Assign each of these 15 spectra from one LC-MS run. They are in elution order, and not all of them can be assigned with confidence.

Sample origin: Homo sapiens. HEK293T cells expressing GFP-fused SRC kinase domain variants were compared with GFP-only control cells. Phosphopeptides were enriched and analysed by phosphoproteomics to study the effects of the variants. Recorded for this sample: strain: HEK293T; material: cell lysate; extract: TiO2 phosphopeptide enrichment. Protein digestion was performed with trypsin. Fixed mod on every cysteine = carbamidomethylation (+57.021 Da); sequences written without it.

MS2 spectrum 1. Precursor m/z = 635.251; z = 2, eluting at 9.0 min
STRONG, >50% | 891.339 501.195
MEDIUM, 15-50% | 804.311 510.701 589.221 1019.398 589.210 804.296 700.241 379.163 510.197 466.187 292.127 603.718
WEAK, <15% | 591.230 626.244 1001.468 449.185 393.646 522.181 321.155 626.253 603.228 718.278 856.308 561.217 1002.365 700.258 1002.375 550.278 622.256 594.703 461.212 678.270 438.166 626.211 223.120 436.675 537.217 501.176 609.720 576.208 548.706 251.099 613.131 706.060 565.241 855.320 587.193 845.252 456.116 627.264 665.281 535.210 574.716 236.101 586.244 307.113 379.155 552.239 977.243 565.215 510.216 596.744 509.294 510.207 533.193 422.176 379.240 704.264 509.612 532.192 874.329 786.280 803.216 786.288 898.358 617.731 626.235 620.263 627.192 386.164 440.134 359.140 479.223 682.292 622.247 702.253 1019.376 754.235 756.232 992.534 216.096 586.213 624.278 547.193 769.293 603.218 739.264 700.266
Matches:
1. SYQSSQGGY(+79.97)GR (99%)
Species: Homo sapiens; Cleavage: one end was not made by the enzyme
Peak labels: {"y4": 532.192, "y5": 589.210, "y6^2": 359.140, "y7": 804.296, "y8": 891.339, "y9": 1019.398, "y9^2": 510.197, "b2": 251.099, "b3": 379.163, "b4": 466.187, "y6-NH3": 700.241, "y7-H2O": 786.288, "y7-H2O^2": 393.646, "y9-NH3": 1002.365, "y9-H2O^2": 501.195, "b5-H2O": 535.210, "parent-H2O^2": 626.244}

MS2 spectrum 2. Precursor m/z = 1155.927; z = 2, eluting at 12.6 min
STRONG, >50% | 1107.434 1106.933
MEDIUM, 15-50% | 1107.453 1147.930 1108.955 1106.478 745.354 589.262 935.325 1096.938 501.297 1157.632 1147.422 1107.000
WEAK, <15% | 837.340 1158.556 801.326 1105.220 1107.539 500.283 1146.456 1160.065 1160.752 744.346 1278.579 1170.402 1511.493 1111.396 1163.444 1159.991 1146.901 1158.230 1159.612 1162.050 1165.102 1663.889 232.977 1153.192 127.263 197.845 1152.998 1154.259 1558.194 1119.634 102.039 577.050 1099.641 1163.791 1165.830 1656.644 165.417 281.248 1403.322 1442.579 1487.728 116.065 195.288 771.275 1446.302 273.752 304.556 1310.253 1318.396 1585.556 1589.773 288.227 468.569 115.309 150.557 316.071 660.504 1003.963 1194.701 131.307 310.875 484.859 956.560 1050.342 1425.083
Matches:
1. GQSQTSPDHRS(+79.97)DTS(+79.97)S(+79.97)PEVR (15%)
2. GQSQTS(+79.97)PDHRSDTS(+79.97)S(+79.97)PEVR (10%)
3. GQS(+79.97)QTSPDHRSDTS(+79.97)S(+79.97)PEVR (10%)
Too few site-determining ions to place the modification firmly.
Peak labels (top candidate): {"y4": 500.283, "y7": 935.325, "y8": 1050.342, "b6": 589.262, "b8": 801.326, "y7-H3PO4": 837.340, "parent-H3PO4^2": 1106.933, "parent-H2O^2": 1146.901, "parent-NH3^2": 1147.422, "parent-H3PO4^2 M+1": 1107.434, "parent-NH3^2 M+1": 1147.930}

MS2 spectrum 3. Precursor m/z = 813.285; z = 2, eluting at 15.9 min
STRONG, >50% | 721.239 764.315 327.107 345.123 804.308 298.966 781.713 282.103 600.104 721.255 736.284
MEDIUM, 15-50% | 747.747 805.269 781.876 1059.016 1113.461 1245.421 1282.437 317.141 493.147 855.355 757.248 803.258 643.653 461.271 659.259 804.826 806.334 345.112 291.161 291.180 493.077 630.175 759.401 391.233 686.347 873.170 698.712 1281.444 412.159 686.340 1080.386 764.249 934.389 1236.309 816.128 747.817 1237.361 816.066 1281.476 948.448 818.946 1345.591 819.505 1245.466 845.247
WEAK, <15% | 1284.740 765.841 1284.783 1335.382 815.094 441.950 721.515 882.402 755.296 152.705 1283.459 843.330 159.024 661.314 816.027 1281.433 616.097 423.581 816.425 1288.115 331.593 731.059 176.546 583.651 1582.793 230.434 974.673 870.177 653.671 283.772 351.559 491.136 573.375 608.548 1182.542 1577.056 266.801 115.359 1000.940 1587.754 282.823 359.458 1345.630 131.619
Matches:
1. PSCPY(+79.97)CCCAVGSK (50%)
Peak labels: {"y3": 291.161, "y5": 461.271, "y10": 1281.444, "y11^2": 721.239, "b3": 345.123, "y7-NH3": 764.315, "b3-H2O": 327.107, "y10 M+1": 1282.437}

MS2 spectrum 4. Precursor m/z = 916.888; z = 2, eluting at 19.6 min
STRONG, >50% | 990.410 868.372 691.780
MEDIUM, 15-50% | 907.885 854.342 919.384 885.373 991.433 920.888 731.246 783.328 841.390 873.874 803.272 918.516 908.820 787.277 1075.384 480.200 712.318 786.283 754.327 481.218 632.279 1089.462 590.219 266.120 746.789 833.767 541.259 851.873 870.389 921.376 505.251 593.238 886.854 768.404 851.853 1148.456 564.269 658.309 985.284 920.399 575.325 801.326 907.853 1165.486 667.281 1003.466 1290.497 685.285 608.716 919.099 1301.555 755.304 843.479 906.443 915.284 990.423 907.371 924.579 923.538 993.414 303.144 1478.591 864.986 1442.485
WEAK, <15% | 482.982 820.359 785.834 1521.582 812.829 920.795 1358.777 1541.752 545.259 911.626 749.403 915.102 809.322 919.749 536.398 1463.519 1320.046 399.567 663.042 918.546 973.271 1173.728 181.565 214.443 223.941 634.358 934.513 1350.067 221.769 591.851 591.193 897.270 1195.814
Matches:
1. GAHSQGESSPCTY(+79.97)ITR selected as M+2 (45%)
Peak labels: {"y4": 632.279, "y7": 990.410, "y12": 1478.591, "y13^2": 783.328, "y14^2": 851.853, "b3": 266.120, "b5": 481.218, "b7": 667.281, "b13": 1442.485, "b10-H2O": 920.399, "b10-NH3": 921.376, "parent-NH3^2": 907.371}

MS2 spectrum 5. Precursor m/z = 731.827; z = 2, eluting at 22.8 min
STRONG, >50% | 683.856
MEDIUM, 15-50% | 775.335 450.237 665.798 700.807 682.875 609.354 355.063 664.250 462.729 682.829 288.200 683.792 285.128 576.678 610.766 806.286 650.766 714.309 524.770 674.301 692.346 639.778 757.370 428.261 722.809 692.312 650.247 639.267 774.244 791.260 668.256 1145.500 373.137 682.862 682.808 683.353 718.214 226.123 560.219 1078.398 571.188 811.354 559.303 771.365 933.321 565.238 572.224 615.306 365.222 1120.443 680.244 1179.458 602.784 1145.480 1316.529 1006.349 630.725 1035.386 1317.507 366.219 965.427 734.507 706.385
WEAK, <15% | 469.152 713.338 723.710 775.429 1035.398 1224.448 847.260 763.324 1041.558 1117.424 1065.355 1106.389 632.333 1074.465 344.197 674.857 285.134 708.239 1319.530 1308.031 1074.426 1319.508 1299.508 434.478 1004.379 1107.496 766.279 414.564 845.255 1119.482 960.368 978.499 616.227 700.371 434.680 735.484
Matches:
1. RATVMLY(+79.97)DDGNK (55%)
Peak labels: {"y6": 791.260, "y8": 1035.386, "b4": 428.261, "b5": 559.303, "b9": 1145.480, "b11": 1316.529, "y9-NH3": 1117.424, "b11-NH3": 1299.508, "parent-H3PO4^2": 682.829, "parent-H2O^2": 722.809}

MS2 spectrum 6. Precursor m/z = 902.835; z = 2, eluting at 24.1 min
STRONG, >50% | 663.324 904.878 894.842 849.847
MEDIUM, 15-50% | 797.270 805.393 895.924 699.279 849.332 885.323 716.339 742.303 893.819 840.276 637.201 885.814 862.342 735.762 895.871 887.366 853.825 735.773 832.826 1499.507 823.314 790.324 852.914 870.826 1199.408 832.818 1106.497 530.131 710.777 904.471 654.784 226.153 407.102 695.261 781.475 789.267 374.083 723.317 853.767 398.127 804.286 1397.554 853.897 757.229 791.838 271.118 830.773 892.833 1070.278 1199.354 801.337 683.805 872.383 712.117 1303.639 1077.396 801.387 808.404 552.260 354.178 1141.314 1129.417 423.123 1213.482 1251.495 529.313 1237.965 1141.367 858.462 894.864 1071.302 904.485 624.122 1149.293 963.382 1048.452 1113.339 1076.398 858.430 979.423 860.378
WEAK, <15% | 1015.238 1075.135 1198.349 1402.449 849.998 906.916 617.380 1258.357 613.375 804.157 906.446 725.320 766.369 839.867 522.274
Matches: none found

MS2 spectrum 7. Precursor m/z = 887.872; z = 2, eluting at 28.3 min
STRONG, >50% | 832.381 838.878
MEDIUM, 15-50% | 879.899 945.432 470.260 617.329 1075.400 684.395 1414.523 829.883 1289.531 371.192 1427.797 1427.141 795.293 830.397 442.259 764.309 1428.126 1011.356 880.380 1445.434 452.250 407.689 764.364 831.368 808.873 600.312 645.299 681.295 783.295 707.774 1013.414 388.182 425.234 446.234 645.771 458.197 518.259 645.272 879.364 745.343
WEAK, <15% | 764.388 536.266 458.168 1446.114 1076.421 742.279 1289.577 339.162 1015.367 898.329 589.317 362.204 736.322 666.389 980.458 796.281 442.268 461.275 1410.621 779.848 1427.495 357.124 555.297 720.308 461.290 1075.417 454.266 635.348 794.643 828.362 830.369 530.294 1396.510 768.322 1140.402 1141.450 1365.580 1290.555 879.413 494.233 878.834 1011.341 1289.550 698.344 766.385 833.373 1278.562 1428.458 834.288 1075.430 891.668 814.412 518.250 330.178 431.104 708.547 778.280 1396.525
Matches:
1. TFISSVESECHSS(+79.97)PK (25%)
2. TFISSVESECHS(+79.97)SPK (20%)
Too few site-determining ions to place the modification firmly.
Peak labels (top candidate): {"y6": 795.293, "y8": 1011.356, "y9": 1140.402, "b3": 362.204, "b5": 536.266, "b6": 635.348, "b7": 764.388, "b9": 980.458, "y12-NH3": 1396.510, "b5-H2O": 518.259, "b6-H2O": 617.329, "parent-H3PO4^2": 838.878, "parent-NH3^2": 879.364}

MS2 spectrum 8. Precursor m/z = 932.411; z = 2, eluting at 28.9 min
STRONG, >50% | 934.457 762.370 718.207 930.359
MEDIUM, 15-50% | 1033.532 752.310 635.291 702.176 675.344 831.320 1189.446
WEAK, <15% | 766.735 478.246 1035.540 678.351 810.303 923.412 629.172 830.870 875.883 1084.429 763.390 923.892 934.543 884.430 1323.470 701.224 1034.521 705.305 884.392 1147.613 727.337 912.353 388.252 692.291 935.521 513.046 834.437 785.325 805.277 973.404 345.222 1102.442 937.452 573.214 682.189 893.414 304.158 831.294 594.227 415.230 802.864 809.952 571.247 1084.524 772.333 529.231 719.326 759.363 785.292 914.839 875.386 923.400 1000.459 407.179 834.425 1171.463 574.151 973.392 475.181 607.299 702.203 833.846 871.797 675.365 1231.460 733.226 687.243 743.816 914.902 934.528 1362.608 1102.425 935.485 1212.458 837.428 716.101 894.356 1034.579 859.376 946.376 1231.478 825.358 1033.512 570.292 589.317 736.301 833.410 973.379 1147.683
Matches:
1. SGDSQY(+79.97)IVTASSDNLAR (99%)
Species: Homo sapiens; Cleavage: one end was not made by the enzyme
Peak labels: {"y6": 675.344, "y7": 762.370, "y8": 833.410, "y9": 934.457, "y10": 1033.532, "y13^2": 759.363, "y14^2": 802.864, "b5": 475.181, "b6": 718.207, "b7": 831.294, "b8": 930.359, "b10": 1102.442, "y5-H2O": 570.292, "b8-H2O": 912.353, "b10-H2O": 1084.429, "b11-H2O": 1171.463, "parent-H2O^2": 923.400, "parent-NH3^2": 923.892, "int. DSQY(+79.97)": 574.151}

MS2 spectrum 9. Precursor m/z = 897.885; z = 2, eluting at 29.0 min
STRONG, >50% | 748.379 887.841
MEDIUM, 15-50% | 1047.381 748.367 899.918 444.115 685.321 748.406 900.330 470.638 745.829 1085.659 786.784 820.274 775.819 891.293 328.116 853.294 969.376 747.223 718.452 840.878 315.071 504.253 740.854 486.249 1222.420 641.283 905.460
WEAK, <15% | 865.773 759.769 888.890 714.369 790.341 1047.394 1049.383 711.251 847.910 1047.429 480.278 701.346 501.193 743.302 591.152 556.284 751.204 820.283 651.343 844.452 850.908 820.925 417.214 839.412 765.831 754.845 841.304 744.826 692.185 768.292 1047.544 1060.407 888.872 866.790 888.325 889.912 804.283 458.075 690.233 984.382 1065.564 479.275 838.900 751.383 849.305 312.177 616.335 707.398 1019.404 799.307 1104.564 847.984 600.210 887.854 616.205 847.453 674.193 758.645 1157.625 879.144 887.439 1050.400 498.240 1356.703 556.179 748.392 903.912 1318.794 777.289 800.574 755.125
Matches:
1. AY(+79.97)ETM(+15.99)AGAGVPFSANGR (99%)
Species: Homo sapiens
Peak labels: {"y4": 417.214, "y5": 504.253, "y7": 748.379, "y8": 847.453, "y15^2": 740.854, "b2": 315.071, "b3": 444.115, "b7": 820.274, "b8": 891.293, "b10": 1047.381, "y5-H2O": 486.249, "y9-NH3": 887.439, "b5-H2O": 674.193, "parent-H2O^2": 888.872}

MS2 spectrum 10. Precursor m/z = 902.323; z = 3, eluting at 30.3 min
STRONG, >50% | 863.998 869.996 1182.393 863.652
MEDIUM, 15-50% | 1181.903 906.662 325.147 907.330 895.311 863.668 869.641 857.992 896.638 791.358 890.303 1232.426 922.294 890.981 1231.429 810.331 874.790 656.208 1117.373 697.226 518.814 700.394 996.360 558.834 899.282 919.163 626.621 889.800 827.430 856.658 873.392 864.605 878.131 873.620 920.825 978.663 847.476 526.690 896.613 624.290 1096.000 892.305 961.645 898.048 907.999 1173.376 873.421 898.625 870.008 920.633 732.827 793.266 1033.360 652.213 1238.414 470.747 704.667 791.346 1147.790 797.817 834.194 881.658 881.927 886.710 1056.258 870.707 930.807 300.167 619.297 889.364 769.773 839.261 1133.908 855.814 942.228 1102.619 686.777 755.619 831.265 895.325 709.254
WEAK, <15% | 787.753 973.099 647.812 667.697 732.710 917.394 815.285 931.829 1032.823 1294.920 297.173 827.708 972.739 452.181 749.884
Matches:
1. ENVEY(+79.97)IEREES(+79.97)DGEY(+79.97)DEFGR (30%)
Peak labels: {"y8^2": 526.690, "y10^2": 667.697, "y13^2": 874.790, "y16^2": 1117.373, "y17^2": 1181.903, "y18^2": 1231.429, "b11^2": 769.773, "b13^2": 855.814, "y12-H2O^2": 787.753, "y14-NH3^2": 930.807, "y17-NH3^2": 1173.376, "b3-H2O": 325.147, "b5-H2O": 697.226, "b15-H2O^2": 1032.823, "parent-H3PO4^3": 869.641, "parent-NH3^3": 896.638}

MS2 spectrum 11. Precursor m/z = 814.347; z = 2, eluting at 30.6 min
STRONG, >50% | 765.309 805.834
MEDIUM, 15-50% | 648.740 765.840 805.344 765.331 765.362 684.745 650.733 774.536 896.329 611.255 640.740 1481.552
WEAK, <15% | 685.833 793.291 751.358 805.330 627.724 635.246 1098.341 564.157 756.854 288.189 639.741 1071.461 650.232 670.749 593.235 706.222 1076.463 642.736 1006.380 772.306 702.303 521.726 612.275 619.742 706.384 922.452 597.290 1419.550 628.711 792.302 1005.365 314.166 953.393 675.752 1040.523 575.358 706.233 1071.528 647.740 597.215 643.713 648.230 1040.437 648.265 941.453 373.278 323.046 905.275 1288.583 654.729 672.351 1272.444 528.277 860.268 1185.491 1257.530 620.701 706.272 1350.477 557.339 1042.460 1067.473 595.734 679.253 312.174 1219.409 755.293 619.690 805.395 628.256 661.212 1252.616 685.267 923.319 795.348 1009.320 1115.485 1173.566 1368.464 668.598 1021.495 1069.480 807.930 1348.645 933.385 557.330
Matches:
1. PY(+79.97)NNHSEMSDLLK (55%)
Peak labels: {"y3": 373.278, "y6": 706.384, "y8": 922.452, "y10": 1173.566, "b5": 706.233, "b11^2": 684.745, "b12": 1481.552, "y5-H2O": 557.330, "b7-NH3": 905.275, "b10-NH3^2": 619.690, "b11-H2O": 1350.477, "b11-H2O^2": 675.752, "parent-H3PO4^2": 765.362, "parent-H2O^2": 805.344, "parent-NH3^2": 805.834}

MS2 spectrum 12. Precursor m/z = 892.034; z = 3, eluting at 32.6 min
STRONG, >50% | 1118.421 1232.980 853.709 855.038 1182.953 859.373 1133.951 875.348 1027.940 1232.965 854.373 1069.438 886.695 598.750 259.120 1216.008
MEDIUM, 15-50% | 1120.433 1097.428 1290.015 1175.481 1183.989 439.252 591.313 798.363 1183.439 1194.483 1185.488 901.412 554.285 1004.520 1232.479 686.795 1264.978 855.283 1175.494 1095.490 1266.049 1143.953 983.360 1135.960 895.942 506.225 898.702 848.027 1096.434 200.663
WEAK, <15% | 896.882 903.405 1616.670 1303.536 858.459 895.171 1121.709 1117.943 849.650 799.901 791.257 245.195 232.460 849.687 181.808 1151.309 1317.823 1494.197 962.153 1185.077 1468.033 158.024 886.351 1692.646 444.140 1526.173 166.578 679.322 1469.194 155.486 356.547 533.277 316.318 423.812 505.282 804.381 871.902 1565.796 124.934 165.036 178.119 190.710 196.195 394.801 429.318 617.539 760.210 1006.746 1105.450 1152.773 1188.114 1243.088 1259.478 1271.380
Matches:
1. PLVEDNEEESCYILHS(+79.97)SSNEDK (15%)
2. PLVEDNEEESCYILHSS(+79.97)SNEDK (15%)
3. PLVEDNEEESCYILHSSS(+79.97)NEDK (10%)
Too few site-determining ions to place the modification firmly.
Peak labels (top candidate): {"y8": 983.360, "y9": 1096.434, "y11^2": 686.795, "y18^2": 1118.421, "y19^2": 1182.953, "y20^2": 1232.479, "b4": 439.252, "b5": 554.285, "y18-H3PO4^2": 1069.438, "b19-NH3^2": 1133.951, "parent-H3PO4^3": 859.373, "parent-NH3^3": 886.351}

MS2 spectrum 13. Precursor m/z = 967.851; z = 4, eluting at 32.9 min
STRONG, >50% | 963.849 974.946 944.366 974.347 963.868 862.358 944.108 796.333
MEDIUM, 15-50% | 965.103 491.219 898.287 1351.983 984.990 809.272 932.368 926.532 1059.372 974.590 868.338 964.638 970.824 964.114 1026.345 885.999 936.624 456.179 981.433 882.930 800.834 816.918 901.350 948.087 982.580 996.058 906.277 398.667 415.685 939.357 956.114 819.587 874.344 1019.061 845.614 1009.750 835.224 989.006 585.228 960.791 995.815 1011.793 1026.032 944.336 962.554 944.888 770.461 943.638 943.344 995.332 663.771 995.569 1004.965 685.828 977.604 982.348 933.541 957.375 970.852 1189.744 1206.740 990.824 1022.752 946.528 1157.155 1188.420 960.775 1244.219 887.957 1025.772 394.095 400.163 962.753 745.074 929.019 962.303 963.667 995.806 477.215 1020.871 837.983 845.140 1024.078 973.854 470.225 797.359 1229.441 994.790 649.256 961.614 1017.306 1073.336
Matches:
1. YQQTMGSLQPLCHSDYDEDDY(+79.97)DADCEDIDCK selected as M+2 (25%)
2. YQQTMGSLQPLCHSDY(+79.97)DEDDYDADCEDIDCK selected as M+2 (10%)
Too few site-determining ions to place the modification firmly.
Peak labels (top candidate): {"y7": 939.357, "b7": 796.333}

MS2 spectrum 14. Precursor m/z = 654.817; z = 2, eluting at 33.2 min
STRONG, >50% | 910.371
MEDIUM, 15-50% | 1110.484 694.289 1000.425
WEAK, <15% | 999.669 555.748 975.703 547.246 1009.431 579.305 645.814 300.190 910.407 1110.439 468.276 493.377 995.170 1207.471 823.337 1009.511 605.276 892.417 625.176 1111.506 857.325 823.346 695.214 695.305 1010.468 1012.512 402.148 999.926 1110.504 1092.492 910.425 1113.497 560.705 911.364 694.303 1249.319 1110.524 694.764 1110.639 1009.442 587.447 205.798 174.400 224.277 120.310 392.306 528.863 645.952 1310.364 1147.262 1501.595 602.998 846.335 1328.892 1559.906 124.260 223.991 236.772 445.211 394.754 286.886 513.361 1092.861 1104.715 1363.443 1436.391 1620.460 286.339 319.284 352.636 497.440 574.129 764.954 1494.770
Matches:
1. VVTVSEYY(+79.97)LR (60%)
2. VVTVSEY(+79.97)YLR (35%)
Too few site-determining ions to place the modification firmly.
Species: Homo sapiens
Peak labels (top candidate): {"y4": 694.289, "y5": 823.337, "y6": 910.371, "y7": 1009.442, "y8": 1110.484, "y8^2": 555.748, "y9^2": 605.276, "b3": 300.190, "y8-H2O": 1092.492, "b5-H2O": 468.276, "parent-H2O^2": 645.814}

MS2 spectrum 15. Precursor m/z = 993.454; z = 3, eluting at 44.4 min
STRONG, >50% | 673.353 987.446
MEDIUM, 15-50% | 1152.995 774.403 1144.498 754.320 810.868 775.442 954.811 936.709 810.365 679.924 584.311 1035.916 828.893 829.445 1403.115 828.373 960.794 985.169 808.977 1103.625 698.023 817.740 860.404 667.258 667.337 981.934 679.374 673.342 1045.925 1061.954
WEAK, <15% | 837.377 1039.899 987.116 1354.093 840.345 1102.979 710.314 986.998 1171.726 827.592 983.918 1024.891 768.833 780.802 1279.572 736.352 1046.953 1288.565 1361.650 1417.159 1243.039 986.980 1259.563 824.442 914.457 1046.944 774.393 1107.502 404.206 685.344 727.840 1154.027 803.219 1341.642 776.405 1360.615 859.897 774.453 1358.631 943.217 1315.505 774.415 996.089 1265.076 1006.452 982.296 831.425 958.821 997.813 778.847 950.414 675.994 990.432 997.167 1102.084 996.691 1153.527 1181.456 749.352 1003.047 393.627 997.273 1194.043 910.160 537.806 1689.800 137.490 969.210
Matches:
1. KKPEDS(+79.97)PSDDDVLIVY(+79.97)ELTPTAEQK selected as M+1 (20%)
2. KKPEDSPS(+79.97)DDDVLIVY(+79.97)ELTPTAEQK selected as M+1 (10%)
Too few site-determining ions to place the modification firmly.
Peak labels (top candidate): {"y3": 404.206, "y6": 673.353, "y7": 774.403, "y10": 1259.563, "y11": 1358.631, "y12^2": 736.352, "y24^3": 950.414, "b14^2": 810.365, "b15^2": 859.897, "b17^2": 1045.925, "b19^2": 1152.995, "y12-NH3^2": 727.840, "y17-NH3^2": 1006.452, "b6-H3PO4": 667.337, "b19-NH3^2": 1144.498, "b21-H2O^2": 1243.039, "parent-H2O^3": 987.116, "parent-NH3^3": 987.446, "b14^2 M+1": 810.868, "b15^2 M+1": 860.404}